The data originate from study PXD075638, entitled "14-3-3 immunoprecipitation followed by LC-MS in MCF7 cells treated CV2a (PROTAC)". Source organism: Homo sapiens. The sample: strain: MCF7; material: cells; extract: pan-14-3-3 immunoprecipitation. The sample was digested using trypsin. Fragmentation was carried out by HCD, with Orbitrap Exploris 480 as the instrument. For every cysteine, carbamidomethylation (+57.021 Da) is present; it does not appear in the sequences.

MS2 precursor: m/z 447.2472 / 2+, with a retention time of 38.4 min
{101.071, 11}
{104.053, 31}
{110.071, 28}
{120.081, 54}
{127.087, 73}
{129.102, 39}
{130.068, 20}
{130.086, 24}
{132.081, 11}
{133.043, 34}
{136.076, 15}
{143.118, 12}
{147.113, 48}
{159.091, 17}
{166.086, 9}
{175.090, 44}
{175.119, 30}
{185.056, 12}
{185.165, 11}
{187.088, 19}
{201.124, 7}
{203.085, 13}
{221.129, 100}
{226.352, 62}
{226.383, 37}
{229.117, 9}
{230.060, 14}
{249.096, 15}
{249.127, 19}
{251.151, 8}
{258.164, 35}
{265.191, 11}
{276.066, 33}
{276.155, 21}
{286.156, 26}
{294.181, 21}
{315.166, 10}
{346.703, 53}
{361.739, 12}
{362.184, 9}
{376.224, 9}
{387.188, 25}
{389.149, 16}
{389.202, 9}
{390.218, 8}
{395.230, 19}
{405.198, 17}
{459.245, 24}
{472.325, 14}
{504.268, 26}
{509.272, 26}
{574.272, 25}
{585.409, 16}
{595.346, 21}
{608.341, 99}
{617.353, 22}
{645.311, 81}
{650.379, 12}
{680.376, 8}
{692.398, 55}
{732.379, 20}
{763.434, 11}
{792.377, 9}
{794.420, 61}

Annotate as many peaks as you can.
immonium F 120.08
y1-H2O 129.10
y1-NH3 130.09
y1 147.11
immonium W 159.09
b2 286.16
y2 294.18
internal-VNT 315.17
y6-NH3^2+ 389.20
y3 395.23
y4 509.27
y5 608.34
y6 794.42

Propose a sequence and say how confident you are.
VWVNTFK (99%)

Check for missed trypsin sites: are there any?
The peptide contains none.

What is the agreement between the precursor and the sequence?
Error in ppm: -0.9 (calculated m/z 447.2476).

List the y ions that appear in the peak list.
y1, y2, y3, y4, y5 and y6.

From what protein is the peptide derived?
Unconventional myosin-IXa (MYO9A, B2RTY4), residues 1952 to 1958.